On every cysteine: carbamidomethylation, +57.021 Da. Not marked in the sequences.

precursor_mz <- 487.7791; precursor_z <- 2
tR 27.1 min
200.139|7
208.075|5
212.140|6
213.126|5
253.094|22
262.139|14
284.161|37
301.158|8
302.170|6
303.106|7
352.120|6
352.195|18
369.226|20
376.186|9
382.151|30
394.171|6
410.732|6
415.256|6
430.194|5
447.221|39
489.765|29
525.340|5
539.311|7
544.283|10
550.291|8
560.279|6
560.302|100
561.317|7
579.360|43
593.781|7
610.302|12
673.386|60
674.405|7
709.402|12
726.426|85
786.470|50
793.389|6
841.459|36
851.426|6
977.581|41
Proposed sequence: STLILANDK
Probability correct: 0.99
Mods: none | Molecular formula: C42H75N11O15 | Monoisotopic mass: 973.5444 Da | Mass error: -0.8 ppm | Bond coverage: 6 of 8 | Species: Caulobacter vibrioides | Precursor neutral mass: 973.544 Da | Order not fixed by the main ion series: S1-T2, D8-K9
Fragment matches:
200.139|7 "unassigned"
208.075|5 "unassigned"
212.140|6 "unassigned"
213.126|5 "unassigned"
253.094|22 "unassigned"
262.139|14 "y2"
284.161|37 "b3-H2O"
301.158|8 "unassigned"
302.170|6 "b3"
303.106|7 "unassigned"
352.120|6 "unassigned"
352.195|18 "unassigned"
369.226|20 "unassigned"
376.186|9 "y3"
382.151|30 "unassigned"
394.171|6 "unassigned"
410.732|6 "unassigned"
415.256|6 "b4"
430.194|5 "y4-NH3"
447.221|39 "y4"
489.765|29 "unassigned"
525.340|5 "unassigned"
539.311|7 "unassigned"
544.283|10 "unassigned"
550.291|8 "unassigned"
560.279|6 "unassigned"
560.302|100 "y5"
561.317|7 "unassigned"
579.360|43 "unassigned"
593.781|7 "unassigned"
610.302|12 "unassigned"
673.386|60 "y6"
674.405|7 "unassigned"
709.402|12 "unassigned"
726.426|85 "unassigned"
786.470|50 "y7"
793.389|6 "unassigned"
841.459|36 "unassigned"
851.426|6 "unassigned"
977.581|41 "unassigned"

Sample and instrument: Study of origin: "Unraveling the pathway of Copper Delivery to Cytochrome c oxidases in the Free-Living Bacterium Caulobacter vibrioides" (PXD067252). Source species: Caulobacter vibrioides NA1000. The sample: strain: NA1000; material: whole cells. The protein sample was treated with trypsin for digestion. These spectra were measured on timsTOF Pro.